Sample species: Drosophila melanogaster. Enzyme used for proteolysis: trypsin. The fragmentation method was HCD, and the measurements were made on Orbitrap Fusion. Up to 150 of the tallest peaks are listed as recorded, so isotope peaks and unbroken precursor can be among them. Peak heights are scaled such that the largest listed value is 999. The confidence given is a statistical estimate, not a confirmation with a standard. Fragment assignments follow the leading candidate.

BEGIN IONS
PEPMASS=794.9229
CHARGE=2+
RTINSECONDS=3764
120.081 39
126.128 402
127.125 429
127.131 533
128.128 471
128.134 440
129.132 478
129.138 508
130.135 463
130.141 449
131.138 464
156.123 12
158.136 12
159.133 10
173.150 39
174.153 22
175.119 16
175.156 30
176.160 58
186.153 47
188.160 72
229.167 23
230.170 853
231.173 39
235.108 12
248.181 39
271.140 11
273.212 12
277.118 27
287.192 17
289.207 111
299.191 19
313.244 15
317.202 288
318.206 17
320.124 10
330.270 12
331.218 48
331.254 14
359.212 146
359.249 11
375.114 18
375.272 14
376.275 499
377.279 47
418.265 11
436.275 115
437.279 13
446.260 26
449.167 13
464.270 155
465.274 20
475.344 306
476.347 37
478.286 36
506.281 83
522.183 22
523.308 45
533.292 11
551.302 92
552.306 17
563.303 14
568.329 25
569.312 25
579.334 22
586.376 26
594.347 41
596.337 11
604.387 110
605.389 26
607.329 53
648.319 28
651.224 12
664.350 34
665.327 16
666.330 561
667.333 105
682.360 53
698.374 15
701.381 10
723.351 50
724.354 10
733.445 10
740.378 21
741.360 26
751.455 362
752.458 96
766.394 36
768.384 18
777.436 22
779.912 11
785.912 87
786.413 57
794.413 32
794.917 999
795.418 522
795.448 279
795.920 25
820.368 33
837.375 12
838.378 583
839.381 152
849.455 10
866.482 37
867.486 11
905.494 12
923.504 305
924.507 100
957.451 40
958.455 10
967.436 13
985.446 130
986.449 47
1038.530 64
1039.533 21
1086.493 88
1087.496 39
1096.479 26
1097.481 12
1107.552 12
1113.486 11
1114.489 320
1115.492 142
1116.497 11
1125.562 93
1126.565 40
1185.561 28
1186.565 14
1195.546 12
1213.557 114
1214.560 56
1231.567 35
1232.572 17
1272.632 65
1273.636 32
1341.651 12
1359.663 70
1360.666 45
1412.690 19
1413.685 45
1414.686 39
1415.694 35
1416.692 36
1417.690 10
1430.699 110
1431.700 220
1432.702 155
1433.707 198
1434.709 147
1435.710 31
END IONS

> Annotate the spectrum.
120.081 -> imm. F, 126.128 -> reporter, 127.125 -> reporter, 127.131 -> reporter, 128.128 -> reporter, 128.134 -> reporter, 129.132 -> reporter, 129.138 -> reporter, 130.135 -> reporter, 130.141 -> reporter, 131.138 -> reporter, 230.170 -> whole tag, 231.173 -> whole tag M+1, 235.108 -> int(FS), 277.118 -> int(FE), 289.207 -> a1, 317.202 -> b1, 318.206 -> b1 M+1, 320.124 -> int(GDF), 359.249 -> y1-NH3, 375.114 -> int(SDGD), 376.275 -> y1, 377.279 -> y1 M+1, 436.275 -> a2, 437.279 -> a2 M+1, 446.260 -> b2-H2O, 449.167 -> int(GDFE), 464.270 -> b2, 465.274 -> b2 M+1, 475.344 -> y2, 476.347 -> y2 M+1, 523.308 -> a3, 533.292 -> b3-H2O, 551.302 -> b3, 552.306 -> b3 M+1, 586.376 -> y3-H2O, 604.387 -> y3, 605.389 -> y3 M+1, 648.319 -> b4-H2O, 666.330 -> b4, 667.333 -> b4 M+1, 723.351 -> b5, 724.354 -> b5 M+1, 733.445 -> y4-H2O, 751.455 -> y4, 752.458 -> y4 M+1, 785.912 -> parent-H2O++, 786.413 -> parent-H2O++ M+1, 794.917 -> parent++, 795.418 -> parent++ M+1, 795.920 -> parent++ M+2, 820.368 -> b6-H2O, 838.378 -> b6, 839.381 -> b6 M+1, 849.455 -> y5-NH3, 866.482 -> y5, 867.486 -> y5 M+1, 905.494 -> y6-H2O, 923.504 -> y6, 924.507 -> y6 M+1, 957.451 -> a7, 958.455 -> a7 M+1, 967.436 -> b7-H2O, 985.446 -> b7, 986.449 -> b7 M+1, 1038.530 -> y7, 1039.533 -> y7 M+1, 1086.493 -> a8, 1087.496 -> a8 M+1, 1096.479 -> b8-H2O, 1097.481 -> b8-H2O M+1, 1107.552 -> y8-H2O, 1114.489 -> b8, 1115.492 -> b8 M+1, 1116.497 -> b8 M+2, 1125.562 -> y8, 1126.565 -> y8 M+1, 1185.561 -> a9, 1186.565 -> a9 M+1, 1195.546 -> b9-H2O, 1213.557 -> b9, 1214.560 -> b9 M+1, 1272.632 -> y9, 1273.636 -> y9 M+1

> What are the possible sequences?
#1 (tmt)-SFSDGDFEVK(tmt)	0.90

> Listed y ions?
y1, y2, y3, y4, y5, y6, y7, y8 and y9.

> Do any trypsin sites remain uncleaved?
Missed sites: 0.

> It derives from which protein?
GH19849p (Dmel\CG6656, Q9VD68), residues 332 to 341.